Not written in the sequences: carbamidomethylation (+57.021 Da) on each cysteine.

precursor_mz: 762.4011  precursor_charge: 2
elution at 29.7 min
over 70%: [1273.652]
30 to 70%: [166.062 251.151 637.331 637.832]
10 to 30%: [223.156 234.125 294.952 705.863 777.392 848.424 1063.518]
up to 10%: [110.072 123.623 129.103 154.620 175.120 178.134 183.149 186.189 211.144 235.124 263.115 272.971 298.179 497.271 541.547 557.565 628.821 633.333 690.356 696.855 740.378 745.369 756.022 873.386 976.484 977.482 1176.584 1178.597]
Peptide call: IHPLSQASGGSSNIR [firm, 99%]
Molecular formula: C63H106N22O22 | Calculated mass: 1522.7852 Da | Share of listed intensity explained: 76% | Bonds covered: 9 of 14 | Protein: Cyclin-dependent kinase-like 5 (CDKL5, O76039) | Position in protein: 876-890 | Protein's organism: Homo sapiens | Observed mass: 1522.788 Da | Residues the ladder does not order: P3-L4, G10-I14
Ions assigned: 175.12 is y1 +R | 633.33 is y6 | 690.36 is y7 +G | 777.39 is y8 +S | 848.42 is y9 +A | 976.48 is y10 +Q | 1063.52 is y11 +S | 1273.65 is y13 +PL | 637.33 is y13^2+ | 705.86 is y14^2+ +H | 251.15 is b2 +IH | 628.82 is y13-17^2+ | 696.86 is y14-18^2+ | 223.16 is a2 | 183.15 is internal-PL-28 | 211.14 is internal-PL | 298.18 is internal-PLS | 497.27 is internal-PLSQA | 110.07 is imm H | 637.83 is y13^2+ iso1 | 977.48 is y10 iso1

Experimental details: The analysed material came from Homo sapiens. Enzymatic digestion was performed using trypsin. The peptide ions were fragmented by HCD.